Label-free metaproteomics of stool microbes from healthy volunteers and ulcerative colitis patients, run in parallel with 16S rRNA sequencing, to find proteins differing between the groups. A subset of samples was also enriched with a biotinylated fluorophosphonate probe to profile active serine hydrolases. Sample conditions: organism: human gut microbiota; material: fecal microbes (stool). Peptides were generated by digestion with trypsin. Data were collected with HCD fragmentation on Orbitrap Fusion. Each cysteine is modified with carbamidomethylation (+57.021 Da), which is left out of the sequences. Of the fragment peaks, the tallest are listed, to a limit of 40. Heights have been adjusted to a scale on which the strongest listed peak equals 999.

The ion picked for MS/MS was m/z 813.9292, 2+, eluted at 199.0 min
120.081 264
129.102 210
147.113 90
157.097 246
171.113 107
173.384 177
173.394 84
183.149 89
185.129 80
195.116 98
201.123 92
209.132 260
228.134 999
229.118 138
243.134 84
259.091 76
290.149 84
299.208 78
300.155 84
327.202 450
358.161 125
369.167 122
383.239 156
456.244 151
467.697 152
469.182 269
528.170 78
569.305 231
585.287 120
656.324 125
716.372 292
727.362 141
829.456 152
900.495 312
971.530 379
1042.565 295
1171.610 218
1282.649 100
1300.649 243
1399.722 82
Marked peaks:
  147.113 y1 +K
  383.239 y3 +HV
  569.305 y5 +GE
  716.372 y6 +F
  829.456 y7 +L
  900.495 y8 +A
  971.530 y9 +A
  1042.565 y10 +A
  1171.610 y11 +E
  1300.649 y12 +E
  1399.722 y13 +V
  157.097 b1 +[Carbamyl]-L
  228.134 b2 +A
  327.202 b3 +V
  456.244 b4 +E
  585.287 b5 +E
  656.324 b6 +A
  727.362 b7 +A
  1282.649 y12-H2O
  129.102 a1
  299.208 a3
  171.113 internal AV
  185.129 internal AL
  201.123 internal VE-CO
  229.118 internal VE
  259.091 internal EE
  300.155 internal AVE
  358.161 internal VEE
  120.081 immonium F
Sequences that fit:
  [Carbamyl]-LAVEEAAALFGEHVK (90%)
Formula: C73H115N19O23
Residues the ladder does not order: G11-E12, H13-V14